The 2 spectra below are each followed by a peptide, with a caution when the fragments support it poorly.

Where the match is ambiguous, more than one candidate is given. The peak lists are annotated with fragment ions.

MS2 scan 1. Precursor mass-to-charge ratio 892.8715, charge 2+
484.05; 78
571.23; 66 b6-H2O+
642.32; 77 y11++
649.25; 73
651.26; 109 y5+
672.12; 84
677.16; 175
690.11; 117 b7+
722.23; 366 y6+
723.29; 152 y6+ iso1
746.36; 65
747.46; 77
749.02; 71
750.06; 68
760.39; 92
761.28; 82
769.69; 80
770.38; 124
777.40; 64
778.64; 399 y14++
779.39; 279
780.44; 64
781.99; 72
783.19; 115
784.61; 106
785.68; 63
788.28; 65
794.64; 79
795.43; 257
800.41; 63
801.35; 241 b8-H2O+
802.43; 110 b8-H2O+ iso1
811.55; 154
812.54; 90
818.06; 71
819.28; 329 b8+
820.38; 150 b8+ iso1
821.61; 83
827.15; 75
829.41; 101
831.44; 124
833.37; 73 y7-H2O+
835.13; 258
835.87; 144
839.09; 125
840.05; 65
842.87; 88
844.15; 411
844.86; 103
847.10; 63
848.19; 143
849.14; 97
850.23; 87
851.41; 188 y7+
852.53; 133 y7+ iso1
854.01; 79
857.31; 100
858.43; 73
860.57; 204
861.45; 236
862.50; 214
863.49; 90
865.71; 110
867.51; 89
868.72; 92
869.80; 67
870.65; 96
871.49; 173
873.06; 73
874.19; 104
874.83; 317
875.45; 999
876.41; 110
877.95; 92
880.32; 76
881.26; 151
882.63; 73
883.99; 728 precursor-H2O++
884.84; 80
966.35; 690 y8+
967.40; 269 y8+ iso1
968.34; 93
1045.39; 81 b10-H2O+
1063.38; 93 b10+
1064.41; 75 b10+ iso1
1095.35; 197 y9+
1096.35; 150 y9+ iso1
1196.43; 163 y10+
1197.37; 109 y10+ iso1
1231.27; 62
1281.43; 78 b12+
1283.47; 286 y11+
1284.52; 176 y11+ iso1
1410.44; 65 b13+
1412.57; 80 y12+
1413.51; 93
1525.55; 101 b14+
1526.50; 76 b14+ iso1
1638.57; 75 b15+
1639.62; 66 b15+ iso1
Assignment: DIGSESTEDQ[Deamidated]AM[Oxidation]EDIK
ID confidence: 0.98
Lower-ranked matches: none close
Modifications: deamidation on Q10 and oxidation on M12; Formula: C70H113N17O35S; Precursor mass error: -1.2 ppm

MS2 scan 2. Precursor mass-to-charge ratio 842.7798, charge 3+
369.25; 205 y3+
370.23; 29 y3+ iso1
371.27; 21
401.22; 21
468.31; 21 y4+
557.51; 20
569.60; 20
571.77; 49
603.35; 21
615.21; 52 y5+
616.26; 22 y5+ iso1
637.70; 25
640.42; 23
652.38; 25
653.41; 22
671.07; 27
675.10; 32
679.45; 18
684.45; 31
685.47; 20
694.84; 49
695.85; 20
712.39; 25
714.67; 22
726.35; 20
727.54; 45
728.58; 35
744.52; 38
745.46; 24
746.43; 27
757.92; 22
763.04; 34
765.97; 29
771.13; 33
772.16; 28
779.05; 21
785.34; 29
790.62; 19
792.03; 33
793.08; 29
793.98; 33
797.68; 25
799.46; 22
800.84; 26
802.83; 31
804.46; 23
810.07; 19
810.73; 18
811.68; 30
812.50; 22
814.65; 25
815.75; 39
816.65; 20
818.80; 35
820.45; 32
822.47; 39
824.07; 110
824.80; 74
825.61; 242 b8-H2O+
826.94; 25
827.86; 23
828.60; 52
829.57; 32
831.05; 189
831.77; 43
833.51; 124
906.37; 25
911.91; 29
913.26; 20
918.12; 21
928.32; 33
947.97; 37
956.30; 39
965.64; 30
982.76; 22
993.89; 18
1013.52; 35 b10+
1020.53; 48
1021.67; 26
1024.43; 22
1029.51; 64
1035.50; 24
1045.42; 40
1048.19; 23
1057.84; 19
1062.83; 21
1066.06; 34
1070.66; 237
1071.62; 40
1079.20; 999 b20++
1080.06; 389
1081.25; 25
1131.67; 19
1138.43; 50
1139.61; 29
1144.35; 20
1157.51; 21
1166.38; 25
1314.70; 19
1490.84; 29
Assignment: DLHVPIPAVAEMNPNVNVFVPPR via the M+1 peak
ID confidence: 0.80
Lower-ranked matches: DLHVPIPAVAEMN[Deamidated]PNVNVFVPPR [0.05]

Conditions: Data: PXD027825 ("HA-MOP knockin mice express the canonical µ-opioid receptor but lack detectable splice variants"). Derived from Mus musculus. Conditions of this sample: material: brain HA immunoprecipitate, HA-MOP gel band; genotype: HA-MOP knock-in (HA-tagged Oprm1); treatment: saline; extract: anti-HA immunoprecipitation, in-gel tryptic digest. Cleavage enzyme: trypsin. Acquisition details: instrument LTQ Orbitrap Velos, fragmentation CID. The fragment scans are low resolution (about ±0.5 m/z).